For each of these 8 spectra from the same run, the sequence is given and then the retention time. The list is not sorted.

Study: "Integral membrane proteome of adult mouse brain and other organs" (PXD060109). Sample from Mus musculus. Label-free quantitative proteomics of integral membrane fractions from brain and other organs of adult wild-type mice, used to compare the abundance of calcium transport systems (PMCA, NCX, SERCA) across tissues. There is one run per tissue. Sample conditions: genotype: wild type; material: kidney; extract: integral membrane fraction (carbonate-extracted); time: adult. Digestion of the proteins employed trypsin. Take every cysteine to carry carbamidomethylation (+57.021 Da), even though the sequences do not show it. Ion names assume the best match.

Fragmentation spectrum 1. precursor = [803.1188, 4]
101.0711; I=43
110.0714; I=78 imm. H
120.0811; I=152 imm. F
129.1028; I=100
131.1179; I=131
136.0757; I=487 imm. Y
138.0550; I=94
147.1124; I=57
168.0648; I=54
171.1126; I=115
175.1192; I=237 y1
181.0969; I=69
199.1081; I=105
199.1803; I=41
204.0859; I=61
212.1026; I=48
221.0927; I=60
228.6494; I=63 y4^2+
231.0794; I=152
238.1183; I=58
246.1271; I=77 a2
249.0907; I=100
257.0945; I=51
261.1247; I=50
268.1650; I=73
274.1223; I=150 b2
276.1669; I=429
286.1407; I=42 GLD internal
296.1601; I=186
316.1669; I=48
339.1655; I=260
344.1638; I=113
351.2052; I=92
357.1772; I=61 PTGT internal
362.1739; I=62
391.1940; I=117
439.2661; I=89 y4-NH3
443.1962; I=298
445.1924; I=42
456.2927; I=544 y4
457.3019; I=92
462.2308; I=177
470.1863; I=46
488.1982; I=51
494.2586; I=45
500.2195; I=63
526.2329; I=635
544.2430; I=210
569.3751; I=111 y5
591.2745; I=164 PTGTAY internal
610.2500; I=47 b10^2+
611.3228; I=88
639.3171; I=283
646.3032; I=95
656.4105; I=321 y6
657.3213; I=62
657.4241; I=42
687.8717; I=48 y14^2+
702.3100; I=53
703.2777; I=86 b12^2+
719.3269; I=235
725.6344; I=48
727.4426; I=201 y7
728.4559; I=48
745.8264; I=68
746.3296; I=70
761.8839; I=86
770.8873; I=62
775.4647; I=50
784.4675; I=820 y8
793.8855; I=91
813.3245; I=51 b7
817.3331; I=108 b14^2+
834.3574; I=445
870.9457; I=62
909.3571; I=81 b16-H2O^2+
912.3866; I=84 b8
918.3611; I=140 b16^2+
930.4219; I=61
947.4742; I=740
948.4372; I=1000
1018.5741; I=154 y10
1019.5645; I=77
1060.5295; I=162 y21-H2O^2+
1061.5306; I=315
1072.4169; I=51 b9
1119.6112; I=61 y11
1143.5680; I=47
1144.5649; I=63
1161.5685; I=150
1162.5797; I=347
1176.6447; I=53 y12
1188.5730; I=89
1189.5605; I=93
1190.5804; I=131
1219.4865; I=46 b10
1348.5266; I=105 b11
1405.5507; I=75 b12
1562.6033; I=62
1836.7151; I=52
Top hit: LCDSEAHVCFEGLDSDPTGTAYGASIPLAR (confidence 0.99)
RT (min): 114.8

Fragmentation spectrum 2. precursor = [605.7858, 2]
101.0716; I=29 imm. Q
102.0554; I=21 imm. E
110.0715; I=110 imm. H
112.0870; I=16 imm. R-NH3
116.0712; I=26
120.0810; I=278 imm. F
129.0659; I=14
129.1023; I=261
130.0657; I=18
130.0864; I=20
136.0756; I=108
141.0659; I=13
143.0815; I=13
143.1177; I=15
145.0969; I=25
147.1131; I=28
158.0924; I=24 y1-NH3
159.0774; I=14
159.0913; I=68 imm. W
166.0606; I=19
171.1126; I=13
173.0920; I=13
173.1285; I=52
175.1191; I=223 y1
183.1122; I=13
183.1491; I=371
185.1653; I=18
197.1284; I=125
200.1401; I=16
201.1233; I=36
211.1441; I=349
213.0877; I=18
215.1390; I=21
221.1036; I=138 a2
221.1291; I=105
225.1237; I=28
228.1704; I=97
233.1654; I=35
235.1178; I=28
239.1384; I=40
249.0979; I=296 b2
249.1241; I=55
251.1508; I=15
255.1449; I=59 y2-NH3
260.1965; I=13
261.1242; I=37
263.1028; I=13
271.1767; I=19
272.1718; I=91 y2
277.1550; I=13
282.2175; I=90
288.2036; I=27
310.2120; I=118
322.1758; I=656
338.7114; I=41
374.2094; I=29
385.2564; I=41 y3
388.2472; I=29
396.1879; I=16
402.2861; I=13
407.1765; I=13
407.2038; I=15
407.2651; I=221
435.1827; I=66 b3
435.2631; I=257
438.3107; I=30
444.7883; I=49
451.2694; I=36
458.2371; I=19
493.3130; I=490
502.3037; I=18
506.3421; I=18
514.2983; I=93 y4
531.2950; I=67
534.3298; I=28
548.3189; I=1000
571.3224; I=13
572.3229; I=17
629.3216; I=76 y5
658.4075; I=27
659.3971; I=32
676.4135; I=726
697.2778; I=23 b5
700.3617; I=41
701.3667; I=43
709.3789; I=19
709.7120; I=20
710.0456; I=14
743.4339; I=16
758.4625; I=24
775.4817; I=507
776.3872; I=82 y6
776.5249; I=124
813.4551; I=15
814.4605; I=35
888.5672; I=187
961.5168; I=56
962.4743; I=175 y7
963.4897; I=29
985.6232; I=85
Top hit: (pyro)-QHWFDELPR (confidence 0.99)
RT (min): 111.9

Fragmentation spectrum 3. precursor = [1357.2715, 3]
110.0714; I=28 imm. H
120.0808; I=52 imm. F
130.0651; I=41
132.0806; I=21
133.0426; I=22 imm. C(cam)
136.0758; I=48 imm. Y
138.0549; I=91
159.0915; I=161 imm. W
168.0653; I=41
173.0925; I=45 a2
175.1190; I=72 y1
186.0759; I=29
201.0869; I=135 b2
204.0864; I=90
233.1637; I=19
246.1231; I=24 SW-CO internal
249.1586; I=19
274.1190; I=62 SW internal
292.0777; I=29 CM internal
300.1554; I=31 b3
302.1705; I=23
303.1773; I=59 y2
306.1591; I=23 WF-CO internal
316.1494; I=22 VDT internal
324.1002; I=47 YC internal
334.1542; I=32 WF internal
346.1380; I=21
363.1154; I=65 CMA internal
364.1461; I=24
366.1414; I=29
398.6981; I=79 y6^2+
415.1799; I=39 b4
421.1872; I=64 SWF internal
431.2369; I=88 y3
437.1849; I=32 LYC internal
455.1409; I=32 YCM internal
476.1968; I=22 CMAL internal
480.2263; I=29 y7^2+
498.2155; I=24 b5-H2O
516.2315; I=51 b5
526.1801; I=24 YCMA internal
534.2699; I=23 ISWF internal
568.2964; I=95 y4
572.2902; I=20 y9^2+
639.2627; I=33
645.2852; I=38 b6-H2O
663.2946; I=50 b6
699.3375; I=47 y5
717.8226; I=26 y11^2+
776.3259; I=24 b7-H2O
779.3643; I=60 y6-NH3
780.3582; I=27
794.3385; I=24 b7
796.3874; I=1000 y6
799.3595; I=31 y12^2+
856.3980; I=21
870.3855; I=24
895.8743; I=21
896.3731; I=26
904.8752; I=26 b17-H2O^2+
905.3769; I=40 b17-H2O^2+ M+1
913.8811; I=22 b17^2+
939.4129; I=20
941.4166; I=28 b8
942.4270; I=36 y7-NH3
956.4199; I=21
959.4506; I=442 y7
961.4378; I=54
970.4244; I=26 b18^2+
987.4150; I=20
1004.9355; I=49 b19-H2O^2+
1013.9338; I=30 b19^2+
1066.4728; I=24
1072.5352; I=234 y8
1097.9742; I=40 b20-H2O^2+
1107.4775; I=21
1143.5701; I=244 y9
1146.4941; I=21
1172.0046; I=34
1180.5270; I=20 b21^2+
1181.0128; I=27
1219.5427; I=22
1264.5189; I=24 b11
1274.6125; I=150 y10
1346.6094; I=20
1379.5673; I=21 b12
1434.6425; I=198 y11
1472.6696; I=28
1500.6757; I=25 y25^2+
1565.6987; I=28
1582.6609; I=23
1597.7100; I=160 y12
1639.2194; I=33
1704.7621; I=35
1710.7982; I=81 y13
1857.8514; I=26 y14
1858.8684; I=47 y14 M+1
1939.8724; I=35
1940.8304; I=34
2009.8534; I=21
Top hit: AEVDTFMFEGHDTTTSGISWFLYCMALYPMHQQR (confidence 0.99)
RT (min): 141.3

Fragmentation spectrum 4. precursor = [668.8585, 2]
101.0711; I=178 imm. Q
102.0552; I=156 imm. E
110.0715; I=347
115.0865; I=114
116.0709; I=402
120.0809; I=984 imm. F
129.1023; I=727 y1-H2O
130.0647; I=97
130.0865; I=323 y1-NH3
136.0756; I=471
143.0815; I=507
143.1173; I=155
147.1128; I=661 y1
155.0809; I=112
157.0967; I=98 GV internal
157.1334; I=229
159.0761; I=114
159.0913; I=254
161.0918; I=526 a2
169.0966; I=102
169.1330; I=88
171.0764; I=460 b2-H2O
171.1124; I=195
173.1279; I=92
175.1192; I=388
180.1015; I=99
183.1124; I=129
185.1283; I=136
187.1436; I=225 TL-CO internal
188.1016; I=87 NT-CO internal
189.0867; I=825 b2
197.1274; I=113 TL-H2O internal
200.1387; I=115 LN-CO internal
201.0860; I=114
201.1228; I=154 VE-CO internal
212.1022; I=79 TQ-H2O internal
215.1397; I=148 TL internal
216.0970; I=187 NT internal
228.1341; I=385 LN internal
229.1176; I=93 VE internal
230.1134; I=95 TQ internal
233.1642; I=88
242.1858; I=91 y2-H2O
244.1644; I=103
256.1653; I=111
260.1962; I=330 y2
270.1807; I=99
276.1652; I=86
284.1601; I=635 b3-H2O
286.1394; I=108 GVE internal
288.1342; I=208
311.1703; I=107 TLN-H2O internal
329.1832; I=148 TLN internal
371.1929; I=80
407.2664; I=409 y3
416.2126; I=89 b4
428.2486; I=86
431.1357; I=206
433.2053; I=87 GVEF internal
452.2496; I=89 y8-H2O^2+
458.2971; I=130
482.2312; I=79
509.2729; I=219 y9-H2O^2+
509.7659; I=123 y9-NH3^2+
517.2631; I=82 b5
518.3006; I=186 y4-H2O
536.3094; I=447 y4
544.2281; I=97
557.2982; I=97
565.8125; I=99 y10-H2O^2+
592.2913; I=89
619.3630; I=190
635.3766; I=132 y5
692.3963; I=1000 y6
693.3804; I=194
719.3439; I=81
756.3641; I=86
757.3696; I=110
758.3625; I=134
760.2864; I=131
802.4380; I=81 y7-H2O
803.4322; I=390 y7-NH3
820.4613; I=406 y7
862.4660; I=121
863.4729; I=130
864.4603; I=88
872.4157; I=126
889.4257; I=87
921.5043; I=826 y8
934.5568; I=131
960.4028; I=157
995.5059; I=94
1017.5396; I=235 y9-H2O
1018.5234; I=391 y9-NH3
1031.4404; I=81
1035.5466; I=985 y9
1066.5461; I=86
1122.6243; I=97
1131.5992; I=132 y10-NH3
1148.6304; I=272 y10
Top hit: STLNTQGVEFLK (confidence 0.99)
RT (min): 88.0

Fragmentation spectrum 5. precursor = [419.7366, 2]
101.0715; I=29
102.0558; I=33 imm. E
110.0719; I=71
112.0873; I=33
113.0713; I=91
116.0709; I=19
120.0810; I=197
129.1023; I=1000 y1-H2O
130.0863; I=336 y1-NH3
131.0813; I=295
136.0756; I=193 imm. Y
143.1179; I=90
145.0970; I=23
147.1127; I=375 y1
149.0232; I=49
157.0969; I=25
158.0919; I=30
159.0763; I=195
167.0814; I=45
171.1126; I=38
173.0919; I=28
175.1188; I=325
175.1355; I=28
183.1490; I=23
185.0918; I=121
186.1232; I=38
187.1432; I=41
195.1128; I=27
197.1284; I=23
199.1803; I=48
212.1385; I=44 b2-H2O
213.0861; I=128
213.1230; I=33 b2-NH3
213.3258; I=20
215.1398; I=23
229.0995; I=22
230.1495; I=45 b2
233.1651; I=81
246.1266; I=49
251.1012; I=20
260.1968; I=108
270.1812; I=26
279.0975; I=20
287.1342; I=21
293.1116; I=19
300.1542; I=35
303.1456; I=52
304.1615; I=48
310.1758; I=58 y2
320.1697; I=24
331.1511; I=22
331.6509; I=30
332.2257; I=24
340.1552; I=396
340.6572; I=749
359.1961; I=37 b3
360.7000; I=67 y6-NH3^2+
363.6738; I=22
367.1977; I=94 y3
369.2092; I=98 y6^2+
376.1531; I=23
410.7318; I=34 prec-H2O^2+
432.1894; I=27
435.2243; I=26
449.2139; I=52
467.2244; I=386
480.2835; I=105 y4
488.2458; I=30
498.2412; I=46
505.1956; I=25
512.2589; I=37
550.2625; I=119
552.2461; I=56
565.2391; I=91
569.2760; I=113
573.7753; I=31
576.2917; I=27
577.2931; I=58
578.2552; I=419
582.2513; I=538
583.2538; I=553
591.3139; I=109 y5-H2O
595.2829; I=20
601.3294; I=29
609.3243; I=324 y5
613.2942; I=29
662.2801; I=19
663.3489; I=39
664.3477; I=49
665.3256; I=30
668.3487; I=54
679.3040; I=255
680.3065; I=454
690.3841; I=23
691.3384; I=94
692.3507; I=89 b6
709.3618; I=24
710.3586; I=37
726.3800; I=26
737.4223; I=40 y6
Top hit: TKELGYK (confidence 0.98)
RT (min): 23.7

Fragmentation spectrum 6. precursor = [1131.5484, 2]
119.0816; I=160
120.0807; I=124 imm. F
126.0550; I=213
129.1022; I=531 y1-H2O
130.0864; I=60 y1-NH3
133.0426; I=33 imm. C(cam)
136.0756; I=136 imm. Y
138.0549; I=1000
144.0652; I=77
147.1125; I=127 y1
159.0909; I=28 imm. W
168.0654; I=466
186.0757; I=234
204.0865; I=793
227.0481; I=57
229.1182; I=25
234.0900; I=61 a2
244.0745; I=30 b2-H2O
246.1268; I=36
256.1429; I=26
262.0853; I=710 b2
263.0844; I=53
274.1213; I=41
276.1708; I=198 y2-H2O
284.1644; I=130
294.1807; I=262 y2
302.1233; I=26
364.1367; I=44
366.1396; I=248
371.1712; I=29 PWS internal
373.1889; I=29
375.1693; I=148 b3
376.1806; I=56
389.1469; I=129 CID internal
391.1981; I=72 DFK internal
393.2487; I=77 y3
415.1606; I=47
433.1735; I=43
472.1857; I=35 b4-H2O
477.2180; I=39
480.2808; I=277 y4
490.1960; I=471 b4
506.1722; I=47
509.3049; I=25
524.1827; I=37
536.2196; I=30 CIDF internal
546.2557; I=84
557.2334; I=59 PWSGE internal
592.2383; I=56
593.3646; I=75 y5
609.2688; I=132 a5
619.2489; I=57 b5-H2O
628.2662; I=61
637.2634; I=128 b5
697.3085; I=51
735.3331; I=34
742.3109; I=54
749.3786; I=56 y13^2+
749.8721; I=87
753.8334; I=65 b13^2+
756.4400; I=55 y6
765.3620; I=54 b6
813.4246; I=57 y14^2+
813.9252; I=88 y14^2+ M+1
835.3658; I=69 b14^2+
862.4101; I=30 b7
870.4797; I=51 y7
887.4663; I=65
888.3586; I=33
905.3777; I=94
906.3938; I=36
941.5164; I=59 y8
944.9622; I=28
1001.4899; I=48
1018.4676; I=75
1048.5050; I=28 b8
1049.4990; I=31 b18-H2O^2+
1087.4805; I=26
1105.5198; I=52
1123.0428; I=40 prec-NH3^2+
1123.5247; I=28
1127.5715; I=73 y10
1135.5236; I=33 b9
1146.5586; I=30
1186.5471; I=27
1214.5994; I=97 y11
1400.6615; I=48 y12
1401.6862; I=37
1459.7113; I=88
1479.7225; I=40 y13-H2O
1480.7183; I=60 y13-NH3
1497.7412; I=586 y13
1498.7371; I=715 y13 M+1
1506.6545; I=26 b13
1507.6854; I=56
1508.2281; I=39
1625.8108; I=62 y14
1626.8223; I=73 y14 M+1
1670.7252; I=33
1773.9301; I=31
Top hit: TCIDFKPWSGEANYISVFK (confidence 0.99)
RT (min): 126.9

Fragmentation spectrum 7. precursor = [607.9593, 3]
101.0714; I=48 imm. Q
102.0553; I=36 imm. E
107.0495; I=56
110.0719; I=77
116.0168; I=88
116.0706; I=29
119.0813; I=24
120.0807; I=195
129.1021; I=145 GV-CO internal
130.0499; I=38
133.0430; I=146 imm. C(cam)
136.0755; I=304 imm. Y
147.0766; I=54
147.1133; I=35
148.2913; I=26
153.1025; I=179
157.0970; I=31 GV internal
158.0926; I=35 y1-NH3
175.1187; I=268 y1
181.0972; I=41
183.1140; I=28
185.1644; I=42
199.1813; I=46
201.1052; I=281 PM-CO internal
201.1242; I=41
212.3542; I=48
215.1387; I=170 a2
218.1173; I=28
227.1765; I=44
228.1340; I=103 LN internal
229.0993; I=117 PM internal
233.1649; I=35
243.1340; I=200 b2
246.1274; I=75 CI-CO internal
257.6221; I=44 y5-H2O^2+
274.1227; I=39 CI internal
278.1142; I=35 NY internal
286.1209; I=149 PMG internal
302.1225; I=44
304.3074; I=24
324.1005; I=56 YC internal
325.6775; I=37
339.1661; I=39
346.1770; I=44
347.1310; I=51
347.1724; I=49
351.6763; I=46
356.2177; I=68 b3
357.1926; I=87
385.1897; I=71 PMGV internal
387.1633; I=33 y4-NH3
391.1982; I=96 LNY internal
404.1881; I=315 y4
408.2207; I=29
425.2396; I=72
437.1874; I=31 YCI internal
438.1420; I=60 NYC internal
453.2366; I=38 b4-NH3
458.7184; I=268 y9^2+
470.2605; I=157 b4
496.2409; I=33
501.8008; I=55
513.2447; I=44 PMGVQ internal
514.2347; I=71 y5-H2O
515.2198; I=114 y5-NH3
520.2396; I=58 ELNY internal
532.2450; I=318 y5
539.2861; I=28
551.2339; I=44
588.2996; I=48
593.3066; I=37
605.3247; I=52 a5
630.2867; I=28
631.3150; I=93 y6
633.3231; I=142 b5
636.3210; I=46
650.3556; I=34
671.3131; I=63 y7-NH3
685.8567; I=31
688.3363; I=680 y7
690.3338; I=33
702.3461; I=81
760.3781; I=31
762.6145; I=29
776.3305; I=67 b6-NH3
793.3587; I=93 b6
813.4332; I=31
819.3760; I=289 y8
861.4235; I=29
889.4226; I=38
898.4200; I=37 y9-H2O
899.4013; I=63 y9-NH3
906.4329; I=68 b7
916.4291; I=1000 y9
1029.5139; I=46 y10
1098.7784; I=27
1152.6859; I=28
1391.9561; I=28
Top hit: LELNYCIPMGVQGGDR (confidence 0.99)
RT (min): 108.4

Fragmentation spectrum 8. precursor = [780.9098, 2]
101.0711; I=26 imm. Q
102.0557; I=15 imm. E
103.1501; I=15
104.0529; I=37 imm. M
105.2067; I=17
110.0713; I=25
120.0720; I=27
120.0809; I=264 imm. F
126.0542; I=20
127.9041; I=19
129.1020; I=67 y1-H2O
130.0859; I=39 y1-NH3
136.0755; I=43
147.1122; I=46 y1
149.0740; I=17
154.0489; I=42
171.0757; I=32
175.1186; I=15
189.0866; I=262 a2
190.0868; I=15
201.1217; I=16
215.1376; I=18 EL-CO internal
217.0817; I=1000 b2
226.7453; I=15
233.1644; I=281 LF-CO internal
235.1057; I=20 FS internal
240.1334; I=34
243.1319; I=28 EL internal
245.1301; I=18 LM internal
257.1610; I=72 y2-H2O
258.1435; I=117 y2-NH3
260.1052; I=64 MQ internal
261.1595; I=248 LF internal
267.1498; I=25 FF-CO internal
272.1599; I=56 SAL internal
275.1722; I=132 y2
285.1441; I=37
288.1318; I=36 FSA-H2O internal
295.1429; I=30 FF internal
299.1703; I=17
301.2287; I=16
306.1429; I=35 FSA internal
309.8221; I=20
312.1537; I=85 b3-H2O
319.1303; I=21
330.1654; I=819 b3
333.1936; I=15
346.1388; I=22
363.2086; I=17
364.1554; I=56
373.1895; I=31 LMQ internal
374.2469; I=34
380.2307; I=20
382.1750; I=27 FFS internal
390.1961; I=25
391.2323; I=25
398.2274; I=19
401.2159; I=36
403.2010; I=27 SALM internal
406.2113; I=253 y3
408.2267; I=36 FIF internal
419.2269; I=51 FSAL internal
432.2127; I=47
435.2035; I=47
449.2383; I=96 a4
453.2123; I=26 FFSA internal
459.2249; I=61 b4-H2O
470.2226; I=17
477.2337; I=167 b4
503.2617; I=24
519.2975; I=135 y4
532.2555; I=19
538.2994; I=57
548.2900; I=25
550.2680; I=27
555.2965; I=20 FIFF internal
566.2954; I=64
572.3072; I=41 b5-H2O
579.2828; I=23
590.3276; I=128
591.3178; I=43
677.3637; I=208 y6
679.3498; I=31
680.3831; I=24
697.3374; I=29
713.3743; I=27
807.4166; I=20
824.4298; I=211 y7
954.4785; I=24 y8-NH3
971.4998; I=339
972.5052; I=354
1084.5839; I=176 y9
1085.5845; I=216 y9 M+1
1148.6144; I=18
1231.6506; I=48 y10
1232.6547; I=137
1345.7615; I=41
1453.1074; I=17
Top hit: SELFIFFSALMQK (confidence 0.99)
RT (min): 142.9